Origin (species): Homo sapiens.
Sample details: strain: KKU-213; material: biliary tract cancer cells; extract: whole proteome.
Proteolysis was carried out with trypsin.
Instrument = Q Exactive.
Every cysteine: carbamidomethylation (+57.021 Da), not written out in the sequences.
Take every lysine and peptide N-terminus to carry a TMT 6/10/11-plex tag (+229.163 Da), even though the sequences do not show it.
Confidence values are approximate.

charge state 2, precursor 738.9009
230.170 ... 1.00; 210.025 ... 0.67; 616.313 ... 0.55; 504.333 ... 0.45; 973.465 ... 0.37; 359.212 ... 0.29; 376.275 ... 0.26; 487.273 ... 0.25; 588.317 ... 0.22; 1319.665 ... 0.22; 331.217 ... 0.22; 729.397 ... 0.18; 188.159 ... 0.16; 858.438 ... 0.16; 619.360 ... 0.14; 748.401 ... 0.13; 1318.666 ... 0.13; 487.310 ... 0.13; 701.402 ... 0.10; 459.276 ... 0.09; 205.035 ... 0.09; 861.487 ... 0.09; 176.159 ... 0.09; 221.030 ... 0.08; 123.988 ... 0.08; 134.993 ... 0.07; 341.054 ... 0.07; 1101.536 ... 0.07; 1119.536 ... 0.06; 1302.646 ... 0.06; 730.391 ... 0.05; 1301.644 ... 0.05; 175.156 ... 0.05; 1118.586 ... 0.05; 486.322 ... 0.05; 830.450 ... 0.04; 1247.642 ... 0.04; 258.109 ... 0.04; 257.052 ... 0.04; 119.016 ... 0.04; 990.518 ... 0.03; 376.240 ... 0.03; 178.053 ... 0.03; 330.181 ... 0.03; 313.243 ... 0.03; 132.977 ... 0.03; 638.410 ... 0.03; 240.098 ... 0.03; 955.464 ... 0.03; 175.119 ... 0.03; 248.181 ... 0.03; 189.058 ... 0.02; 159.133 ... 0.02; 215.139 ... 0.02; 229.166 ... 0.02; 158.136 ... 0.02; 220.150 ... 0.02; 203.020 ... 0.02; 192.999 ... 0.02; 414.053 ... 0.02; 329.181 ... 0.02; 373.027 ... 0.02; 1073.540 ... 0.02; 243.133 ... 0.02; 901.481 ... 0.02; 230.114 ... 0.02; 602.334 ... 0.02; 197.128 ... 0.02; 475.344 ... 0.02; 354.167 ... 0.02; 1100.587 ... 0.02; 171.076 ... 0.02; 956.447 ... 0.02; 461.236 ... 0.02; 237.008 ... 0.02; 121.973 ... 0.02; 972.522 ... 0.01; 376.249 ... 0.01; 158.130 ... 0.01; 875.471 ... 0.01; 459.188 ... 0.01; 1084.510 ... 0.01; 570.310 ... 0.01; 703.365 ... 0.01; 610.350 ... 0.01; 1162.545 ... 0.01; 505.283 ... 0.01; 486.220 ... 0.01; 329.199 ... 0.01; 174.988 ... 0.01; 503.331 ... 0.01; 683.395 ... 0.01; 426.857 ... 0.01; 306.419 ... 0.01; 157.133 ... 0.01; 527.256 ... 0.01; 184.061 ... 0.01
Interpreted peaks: 376.275 is y1, 504.333 is y2, 619.360 is y3, 748.401 is y4, 861.487 is y5, 1118.586 is y7, 359.212 is b1, 487.273 is b2, 616.313 is b3, 729.397 is b4, 858.438 is b5, 973.465 is b6, 486.322 is y2-H2O, 487.310 is y2-NH3, 602.334 is y3-NH3, 972.522 is y6-H2O, 956.447 is b6-NH3, 331.217 is a1, 459.276 is a2, 588.317 is a3, 701.402 is a4, 830.450 is a5, 730.391 is p-NH3^2, 215.139 is internal-EI-CO, 230.114 is internal-QE-CO, 240.098 is internal-QE-H2O, 243.133 is internal-EI, 258.109 is internal-QE, 486.220 is internal-IEDQ, 230.170 is intact tag
Proposed peptide: EQEIEDQK 99%
Modified residues: only the fixed ones
Precursor error: -0.1 ppm
Bonds covered: 7 of 7
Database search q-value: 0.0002
From protein: Serine palmitoyltransferase 1 (SPTLC1, O15269)
Protein positions: 223-230
Protein's organism: Homo sapiens
Observed mass: 1475.787 Da